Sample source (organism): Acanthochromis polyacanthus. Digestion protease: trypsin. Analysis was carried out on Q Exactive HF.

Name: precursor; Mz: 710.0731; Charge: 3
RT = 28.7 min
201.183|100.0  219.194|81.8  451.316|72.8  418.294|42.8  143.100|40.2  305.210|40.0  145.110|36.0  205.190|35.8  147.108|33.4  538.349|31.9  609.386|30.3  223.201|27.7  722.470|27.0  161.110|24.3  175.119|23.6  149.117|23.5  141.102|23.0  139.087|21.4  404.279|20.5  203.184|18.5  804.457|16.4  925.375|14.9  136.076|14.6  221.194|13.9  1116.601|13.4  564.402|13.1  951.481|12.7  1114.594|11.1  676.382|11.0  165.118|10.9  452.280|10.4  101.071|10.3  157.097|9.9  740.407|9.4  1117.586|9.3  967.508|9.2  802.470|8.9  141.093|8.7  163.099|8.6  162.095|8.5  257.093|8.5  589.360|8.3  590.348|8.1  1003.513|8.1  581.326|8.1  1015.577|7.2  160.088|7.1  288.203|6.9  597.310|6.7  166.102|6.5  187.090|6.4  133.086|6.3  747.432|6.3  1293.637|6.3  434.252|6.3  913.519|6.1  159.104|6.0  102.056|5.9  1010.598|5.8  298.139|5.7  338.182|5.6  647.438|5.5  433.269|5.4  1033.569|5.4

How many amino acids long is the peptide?
It has 15 residues.

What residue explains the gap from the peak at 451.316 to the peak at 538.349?
The interval measures 87.033 and matches serine (S), residue mass 87.032.

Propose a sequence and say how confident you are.
[iTRAQ8plex]-IGNTGGM[Oxidation]LDNILASK[iTRAQ8plex] (0.90)

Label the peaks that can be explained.
y1 at 451.316, b1 at 418.294, whole tag at 305.210, y2 at 538.349, y3 at 609.386, y4 at 722.470, b6 at 804.457, b7 at 951.481, b3 at 589.360, b5 at 747.432, b10 at 1293.637

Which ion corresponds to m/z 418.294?
Peak at m/z 418.294, assigned b1: the first residue (I), charge 1+.

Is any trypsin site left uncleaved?
None were missed.